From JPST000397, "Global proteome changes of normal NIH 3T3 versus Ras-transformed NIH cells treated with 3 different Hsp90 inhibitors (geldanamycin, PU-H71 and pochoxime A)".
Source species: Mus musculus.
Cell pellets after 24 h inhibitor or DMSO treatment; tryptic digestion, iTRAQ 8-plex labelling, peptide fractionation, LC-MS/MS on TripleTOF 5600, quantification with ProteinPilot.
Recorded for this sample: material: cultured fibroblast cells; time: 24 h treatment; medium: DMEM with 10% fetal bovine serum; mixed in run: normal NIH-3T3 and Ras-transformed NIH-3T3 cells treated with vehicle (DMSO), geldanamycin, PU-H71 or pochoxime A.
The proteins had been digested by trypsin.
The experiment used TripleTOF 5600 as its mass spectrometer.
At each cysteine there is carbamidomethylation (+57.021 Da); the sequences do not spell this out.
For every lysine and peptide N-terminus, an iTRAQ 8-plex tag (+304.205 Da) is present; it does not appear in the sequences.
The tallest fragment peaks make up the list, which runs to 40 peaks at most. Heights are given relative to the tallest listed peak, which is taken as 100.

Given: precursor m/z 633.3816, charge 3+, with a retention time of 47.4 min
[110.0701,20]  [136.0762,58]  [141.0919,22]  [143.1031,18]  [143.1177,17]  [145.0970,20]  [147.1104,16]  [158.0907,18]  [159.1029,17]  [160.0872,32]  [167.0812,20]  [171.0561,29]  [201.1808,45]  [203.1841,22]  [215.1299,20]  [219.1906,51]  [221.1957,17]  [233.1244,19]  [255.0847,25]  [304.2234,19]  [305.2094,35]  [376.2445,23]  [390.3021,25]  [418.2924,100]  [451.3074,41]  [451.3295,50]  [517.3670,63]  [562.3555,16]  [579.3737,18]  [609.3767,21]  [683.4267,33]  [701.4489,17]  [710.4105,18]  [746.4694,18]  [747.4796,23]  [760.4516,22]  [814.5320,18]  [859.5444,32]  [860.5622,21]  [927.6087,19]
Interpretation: IVPSLLFNMQK - secure
Modifications: only the fixed ones
Elemental formula: C74[13C]14H148N20[15N]2O21S
Calculated monoisotopic mass: 1897.1320 Da
Explained intensity: 36%
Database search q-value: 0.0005
Protein match: Protein EFR3 homolog A (Efr3a, Q8BG67)
Measured neutral mass: 1897.123 Da
Stretches of unproven order: P3-S4, F7-N8
Interpreted peaks:
* 305.2094 = cleaved tag
* 390.3021 = a1
* 418.2924 = b1
* 451.3074 = y1
* 517.3670 = b2
* 562.3555 = y2-NH3
* 579.3737 = y2
* 683.4267 = b4-H2O
* 701.4489 = b4
* 710.4105 = y3
* 814.5320 = b5
* 927.6087 = b6